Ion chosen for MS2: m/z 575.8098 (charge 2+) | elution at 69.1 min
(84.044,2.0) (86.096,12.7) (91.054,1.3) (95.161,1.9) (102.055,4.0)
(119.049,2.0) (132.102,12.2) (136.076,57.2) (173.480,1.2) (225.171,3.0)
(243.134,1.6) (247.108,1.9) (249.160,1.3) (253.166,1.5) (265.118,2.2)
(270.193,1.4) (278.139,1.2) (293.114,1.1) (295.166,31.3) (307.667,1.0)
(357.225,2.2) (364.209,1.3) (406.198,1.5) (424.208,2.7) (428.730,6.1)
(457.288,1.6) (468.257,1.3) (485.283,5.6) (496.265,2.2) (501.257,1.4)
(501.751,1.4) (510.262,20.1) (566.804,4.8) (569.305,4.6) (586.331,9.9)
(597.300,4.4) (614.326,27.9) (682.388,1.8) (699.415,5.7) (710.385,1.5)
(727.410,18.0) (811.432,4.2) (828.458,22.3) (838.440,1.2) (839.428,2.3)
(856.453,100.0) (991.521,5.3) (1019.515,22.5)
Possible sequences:
#1 RLSQELEYL (confidence 0.99)
Elemental formula: C51H83N13O17 | Calculated mass: 1149.6030 Da | Precursor mass error: +1.8 ppm | Matched intensity: 94% | Bonds covered: 7 of 8 | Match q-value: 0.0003 | Protein match: Nucleoprotein TPR (TPR, P12270) | Taxon: Homo sapiens | Measured neutral mass: 1149.605 Da
Ion assignments:
84.044  imm E-H2O
86.096  imm L/I
102.055  imm E
132.102  y1+
136.076  imm Y
243.134  EL internal
253.166  b2-NH3+
265.118  EY-CO internal
270.193  b2+
293.114  EY internal
295.166  y2+
307.667  b5++
357.225  b3+
364.209  b6++
406.198  y3-H2O+
424.208  y3+
428.730  b7++
457.288  a4+
468.257  b4-NH3+
485.283  b4+
501.257  b8-H2O++
501.751  b8-NH3++
510.262  b8++
566.804  precursor-H2O++
586.331  a5+
597.300  b5-NH3+
614.326  b5+
699.415  a6+
710.385  b6-NH3+
727.410  b6+
828.458  a7+
838.440  b7-H2O+
839.428  b7-NH3+
856.453  b7+
991.521  a8+
1019.515  b8+

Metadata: The sample was prepared from Homo sapiens. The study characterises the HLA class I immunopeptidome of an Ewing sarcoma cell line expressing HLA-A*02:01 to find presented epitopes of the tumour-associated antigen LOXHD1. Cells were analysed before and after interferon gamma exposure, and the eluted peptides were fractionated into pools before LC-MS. Experimental condition: run type: fraction series; strain: SK-N-MC expressing HLA-A*02:01; material: cells; health: Ewing sarcoma; treatment: interferon gamma; dose: 100 IU/mL; time: 24 h; extract: HLA class I peptides (bb7.2 immunoprecipitation); fraction: 4. These are peptides measured without any protease digest. Data were collected with HCD fragmentation on Orbitrap Fusion.